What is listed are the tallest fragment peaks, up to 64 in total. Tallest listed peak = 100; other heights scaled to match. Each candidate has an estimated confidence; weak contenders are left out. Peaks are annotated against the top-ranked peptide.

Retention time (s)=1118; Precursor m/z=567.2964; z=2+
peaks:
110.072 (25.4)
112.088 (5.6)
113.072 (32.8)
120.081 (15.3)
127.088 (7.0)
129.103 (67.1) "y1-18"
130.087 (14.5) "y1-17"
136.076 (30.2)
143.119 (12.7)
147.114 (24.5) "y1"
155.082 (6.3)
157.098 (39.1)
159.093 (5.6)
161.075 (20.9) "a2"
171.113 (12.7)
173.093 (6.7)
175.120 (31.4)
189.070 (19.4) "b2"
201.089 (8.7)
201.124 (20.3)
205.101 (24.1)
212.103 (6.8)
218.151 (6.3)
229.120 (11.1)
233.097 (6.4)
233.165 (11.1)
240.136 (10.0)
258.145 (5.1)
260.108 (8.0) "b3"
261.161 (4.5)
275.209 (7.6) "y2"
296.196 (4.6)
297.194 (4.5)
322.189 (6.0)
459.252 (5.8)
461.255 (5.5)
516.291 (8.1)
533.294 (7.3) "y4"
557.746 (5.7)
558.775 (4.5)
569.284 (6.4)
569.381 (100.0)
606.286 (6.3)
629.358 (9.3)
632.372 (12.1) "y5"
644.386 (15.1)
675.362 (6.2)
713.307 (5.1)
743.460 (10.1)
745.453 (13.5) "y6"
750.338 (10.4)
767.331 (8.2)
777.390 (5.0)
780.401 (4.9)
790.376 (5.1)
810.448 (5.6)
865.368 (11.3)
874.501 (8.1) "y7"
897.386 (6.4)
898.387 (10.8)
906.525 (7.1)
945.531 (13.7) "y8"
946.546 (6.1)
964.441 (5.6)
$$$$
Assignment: GMAEIVEEKK
Probability correct: 99%
Close rivals: none found
PTMs: none | Molecular formula: C48H84N12O17S | Calculated monoisotopic mass: 1132.5798 Da | Mass error: -1.4 ppm | Share of listed intensity explained: 25% | Bonds covered: 7 of 9 | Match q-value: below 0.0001 | Neutral mass: 1132.578 Da

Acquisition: The digest was prepared with trypsin. How were the ions fragmented? By HCD.